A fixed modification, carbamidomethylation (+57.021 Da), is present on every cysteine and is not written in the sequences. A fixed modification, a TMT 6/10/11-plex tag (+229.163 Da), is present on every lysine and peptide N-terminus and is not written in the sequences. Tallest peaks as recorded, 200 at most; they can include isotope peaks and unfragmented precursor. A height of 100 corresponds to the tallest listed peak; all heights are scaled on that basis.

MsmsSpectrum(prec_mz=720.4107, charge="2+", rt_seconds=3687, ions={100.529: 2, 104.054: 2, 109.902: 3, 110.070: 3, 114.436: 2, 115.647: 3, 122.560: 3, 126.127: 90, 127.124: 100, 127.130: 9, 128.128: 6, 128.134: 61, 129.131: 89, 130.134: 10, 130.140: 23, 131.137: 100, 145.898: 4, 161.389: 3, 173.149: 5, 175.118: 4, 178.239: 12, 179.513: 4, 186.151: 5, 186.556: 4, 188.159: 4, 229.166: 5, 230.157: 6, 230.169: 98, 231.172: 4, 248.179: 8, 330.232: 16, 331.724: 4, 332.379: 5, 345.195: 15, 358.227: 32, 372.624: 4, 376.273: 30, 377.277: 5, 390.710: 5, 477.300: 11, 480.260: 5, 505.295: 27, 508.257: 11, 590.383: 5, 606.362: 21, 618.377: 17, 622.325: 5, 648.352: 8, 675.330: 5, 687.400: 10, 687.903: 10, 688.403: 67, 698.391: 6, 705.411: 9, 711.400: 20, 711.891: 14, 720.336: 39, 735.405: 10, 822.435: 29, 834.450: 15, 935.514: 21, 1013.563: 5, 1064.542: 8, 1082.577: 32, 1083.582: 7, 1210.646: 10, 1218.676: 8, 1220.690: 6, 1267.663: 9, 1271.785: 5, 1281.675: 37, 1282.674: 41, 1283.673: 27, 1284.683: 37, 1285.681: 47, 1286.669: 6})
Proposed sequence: QFLSETEK
Est. probability: 99%
Runners-up: n/a
Monoisotopic mass: 1438.8073 Da | Mass error: -0.3 ppm | Bond coverage: 6 of 7 | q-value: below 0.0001 | From protein: Ubiquitin carboxyl-terminal hydrolase (UCHL1, A0ABI7ZPN9) | Position in protein: 240-247 | Order not fixed by the main ion series: T6-E7
Annotation: y1 at 376.273; y3 at 606.362; y4 at 735.405; y5 at 822.435; y7 at 1082.577; b1 at 358.227; b2 at 505.295; b3 at 618.377; b4 at 705.411; b5 at 834.450; b7 at 1064.542; b4-H2O at 687.400; a1 at 330.232; a2 at 477.300; a3 at 590.383; precursor-H2O^2 at 711.400; precursor-NH3^2 at 711.891; whole tag at 230.169; tag reporter at 126.127; tag reporter at 127.124; tag reporter at 127.130; tag reporter at 128.128; tag reporter at 128.134; tag reporter at 129.131; tag reporter at 130.134; tag reporter at 130.140; tag reporter at 131.137; whole tag isotope at 231.172; y1 isotope at 377.277; y7 isotope at 1083.582

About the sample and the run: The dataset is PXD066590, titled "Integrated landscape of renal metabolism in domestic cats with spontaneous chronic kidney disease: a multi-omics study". The analysed material came from Felis catus. Sample details: material: kidney cortex. Protein cleavage by trypsin. Recorded on Orbitrap Fusion Lumos.